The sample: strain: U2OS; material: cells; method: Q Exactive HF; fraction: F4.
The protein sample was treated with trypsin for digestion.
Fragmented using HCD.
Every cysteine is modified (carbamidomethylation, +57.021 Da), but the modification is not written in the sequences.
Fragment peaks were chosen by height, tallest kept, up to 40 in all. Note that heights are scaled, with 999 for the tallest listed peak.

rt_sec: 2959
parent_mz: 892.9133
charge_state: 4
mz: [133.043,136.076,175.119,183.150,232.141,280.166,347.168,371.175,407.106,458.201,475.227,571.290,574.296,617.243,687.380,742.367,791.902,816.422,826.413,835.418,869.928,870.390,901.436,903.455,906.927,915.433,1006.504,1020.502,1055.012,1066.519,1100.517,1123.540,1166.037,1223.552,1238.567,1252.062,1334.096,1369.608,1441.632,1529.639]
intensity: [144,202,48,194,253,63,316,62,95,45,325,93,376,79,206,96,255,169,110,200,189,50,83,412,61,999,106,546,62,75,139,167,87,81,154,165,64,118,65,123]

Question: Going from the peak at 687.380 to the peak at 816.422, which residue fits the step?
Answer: The distance between the peaks is 129.042, which fits the residue mass of glutamate (E), 129.043.

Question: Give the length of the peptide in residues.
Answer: 33 residues in total.

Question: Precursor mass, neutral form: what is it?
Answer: 3567.624 Da = 4 × (m/z − 1.00728).

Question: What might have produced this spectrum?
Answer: NARDEGATGLRPSGTVSCPICMDGYSEIVQN(deam)GR
Match confidence: almost certain, 99%
Alternatives: none close

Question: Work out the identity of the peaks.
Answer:
- y1, 175.119
- y2, 232.141
- y3, 347.168
- y4, 475.227
- y5, 574.296
- y6, 687.380
- y7, 816.422
- y8, 903.455
- y9, 1066.519
- y10, 1123.540
- y11, 1238.567
- y12, 1369.608
- y13, 1529.639
- y15++, 870.390
- b11++, 571.290
- b15++, 742.367
- b16++, 791.902
- b17++, 835.418
- b18++, 915.433
- b20++, 1020.502
- b21++, 1100.517
- b22++, 1166.037
- b23++, 1223.552
- b24++, 1252.062
- b27++, 1441.632
- y4-NH3, 458.201
- b17-H2O++, 826.413
- b18-NH3++, 906.927
- int. CPI, 371.175
- int. CMD, 407.106
- int. PICMD, 617.243
- immonium C(cam), 133.043
- immonium Y, 136.076